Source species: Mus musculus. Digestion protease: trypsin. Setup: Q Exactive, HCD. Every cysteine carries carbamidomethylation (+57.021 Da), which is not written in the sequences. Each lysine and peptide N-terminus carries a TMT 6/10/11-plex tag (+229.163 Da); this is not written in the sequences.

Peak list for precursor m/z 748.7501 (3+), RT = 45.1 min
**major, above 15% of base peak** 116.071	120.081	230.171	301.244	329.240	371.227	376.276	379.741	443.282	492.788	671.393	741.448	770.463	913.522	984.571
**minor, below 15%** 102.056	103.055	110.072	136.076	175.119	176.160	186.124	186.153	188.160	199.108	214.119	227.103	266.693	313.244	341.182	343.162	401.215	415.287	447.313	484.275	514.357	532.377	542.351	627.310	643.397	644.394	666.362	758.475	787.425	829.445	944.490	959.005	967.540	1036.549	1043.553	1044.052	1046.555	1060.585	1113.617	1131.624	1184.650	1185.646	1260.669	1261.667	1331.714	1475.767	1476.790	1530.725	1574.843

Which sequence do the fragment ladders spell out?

Neutral precursor mass: 2243.228 Da, from m/z 748.7501 at charge 3+.

Here is the y series, read from the C-terminus and starting from water plus a proton (19.018):
y1 376.276: +357.258 = K(+229.16)
y2 532.377: +156.101 = R
y4 758.475: +226.098 = perhaps E + P (order unknown)
y6 984.571: +226.096 = perhaps E + P (order unknown)
y7 1113.617: +129.046 = E
y8 1184.650: +71.033 = A
y9 1331.714: +147.064 = F
From the end of the y ladder to the whole peptide (MH+): 912.52 = a gap (residues unknown)

In the b series, reading runs from the N-terminus and begins at a proton (1.007):
b1 329.240: +328.233 = V with the terminal +229.16
b2 443.282: +114.042 = N
b3 542.351: +99.069 = V
b4 671.393: +129.042 = E
b5 770.463: +99.070 = V
b6 913.522: +143.059 = E(+14.02)
b7 1060.585: +147.063 = F
b8 1131.624: +71.039 = A
b9 1260.669: +129.045 = E

The steps fix VNVEVE[Methyl]FAE<226.096><226.098>RK, where a mass stands for residues that they leave open.

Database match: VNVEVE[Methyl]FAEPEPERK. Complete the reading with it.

226.096 = PE (calculated 226.095)
226.098 = PE (calculated 226.095)
Total: 2243.220 Da calculated, 2243.228 Da from the precursor.

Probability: 90%
Explained peaks: 230.171 (cleaved tag) | 492.788 (y6++) | 379.741 (y4++) | 671.393 (b4+) | 770.463 (b5+) | 376.276 (y1+) | 913.522 (b6+) | 120.081 (imm(F)) | 443.282 (b2+) | 984.571 (y6+) | 329.240 (b1+) | 741.448 (y4-NH3+) | 371.227 (y4-NH3++) | 301.244 (a1+) | 542.351 (b3+) | 758.475 (y4+) | 266.693 (y2++) | 227.103 (int. EP) | 514.357 (a3+) | 199.108 (int. EP-CO) | 1060.585 (b7+) | 102.056 (imm(E)) | 214.119 (int. NV) | 186.124 (int. NV-CO) | 644.394 (y3-NH3+) | 343.162 (int. NVE) | 1131.624 (b8+) | 532.377 (y2+) | 1261.667 (b9+ iso1) | 484.275 (y6-NH3++) | 967.540 (y6-NH3+) | 1260.669 (b9+) | 787.425 (y11++) | 1331.714 (y9+) | 415.287 (a2+) | 643.397 (a4+) | 1043.553 (b7-NH3+) | 1185.646 (y8+ iso1) | 666.362 (y9++) | 1184.650 (y8+) | 1113.617 (y7+)